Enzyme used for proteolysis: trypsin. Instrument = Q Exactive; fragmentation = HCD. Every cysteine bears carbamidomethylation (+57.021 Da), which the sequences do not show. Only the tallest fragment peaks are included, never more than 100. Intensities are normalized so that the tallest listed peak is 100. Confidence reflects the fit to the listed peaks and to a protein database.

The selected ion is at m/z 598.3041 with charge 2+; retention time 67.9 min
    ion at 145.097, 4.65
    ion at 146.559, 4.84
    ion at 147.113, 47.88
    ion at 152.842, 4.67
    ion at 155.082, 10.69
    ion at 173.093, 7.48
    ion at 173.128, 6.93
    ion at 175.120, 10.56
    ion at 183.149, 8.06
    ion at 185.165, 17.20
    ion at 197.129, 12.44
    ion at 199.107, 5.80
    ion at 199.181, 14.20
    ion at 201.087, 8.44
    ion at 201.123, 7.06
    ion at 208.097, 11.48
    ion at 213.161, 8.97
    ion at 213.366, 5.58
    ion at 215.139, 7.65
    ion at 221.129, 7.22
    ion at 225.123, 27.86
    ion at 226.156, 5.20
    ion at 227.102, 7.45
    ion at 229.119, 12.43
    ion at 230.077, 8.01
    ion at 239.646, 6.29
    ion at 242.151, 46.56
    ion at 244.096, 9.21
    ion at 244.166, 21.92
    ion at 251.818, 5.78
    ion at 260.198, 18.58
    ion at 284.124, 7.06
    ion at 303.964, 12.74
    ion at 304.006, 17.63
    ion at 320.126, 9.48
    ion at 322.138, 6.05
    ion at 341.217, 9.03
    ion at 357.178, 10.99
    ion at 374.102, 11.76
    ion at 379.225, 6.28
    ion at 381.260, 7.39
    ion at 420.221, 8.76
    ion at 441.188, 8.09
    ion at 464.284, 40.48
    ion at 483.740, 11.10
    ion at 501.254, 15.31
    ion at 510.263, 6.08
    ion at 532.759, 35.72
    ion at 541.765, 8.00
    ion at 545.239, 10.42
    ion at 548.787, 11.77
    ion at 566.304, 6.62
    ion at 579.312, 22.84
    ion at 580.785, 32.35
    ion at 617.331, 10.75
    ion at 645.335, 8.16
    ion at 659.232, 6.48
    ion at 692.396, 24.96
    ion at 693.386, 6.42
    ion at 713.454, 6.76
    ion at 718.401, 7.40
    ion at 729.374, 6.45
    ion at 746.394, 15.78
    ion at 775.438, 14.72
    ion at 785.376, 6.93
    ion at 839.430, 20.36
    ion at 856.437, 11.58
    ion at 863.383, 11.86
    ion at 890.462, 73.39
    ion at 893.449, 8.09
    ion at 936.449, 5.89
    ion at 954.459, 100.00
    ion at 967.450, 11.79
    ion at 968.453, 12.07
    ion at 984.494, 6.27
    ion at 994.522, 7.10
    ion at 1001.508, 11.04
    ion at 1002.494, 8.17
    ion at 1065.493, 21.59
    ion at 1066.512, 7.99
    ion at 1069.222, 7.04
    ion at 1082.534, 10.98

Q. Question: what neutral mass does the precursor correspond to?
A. In daltons, 1194.594, from (m/z − 1.00728) × 2.

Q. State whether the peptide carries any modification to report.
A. Yes, oxidation on M4.

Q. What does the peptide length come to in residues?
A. 10 amino acid residues.

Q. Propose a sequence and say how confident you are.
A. LQDM(ox)LDGFIK [99%]

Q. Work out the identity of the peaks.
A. y1 at 147.113, b2-NH3 at 225.123, b2 at 242.151, y2 at 260.198, DGF internal at 320.126, b3 at 357.178, y7²⁺ at 420.221, y4 at 464.284, y9-H2O²⁺ at 532.759, y9²⁺ at 541.765, precursor-CH4SO²⁺ at 566.304, y5 at 579.312, y6 at 692.396, y7-CH4SO at 775.438, y7 at 839.430, y8-CH4SO at 890.462, y8-H2O at 936.449, y8 at 954.459, y9-NH3 at 1065.493, y9 at 1082.534

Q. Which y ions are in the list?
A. y1, y2, y4, y5, y6, y7, y8 and y9.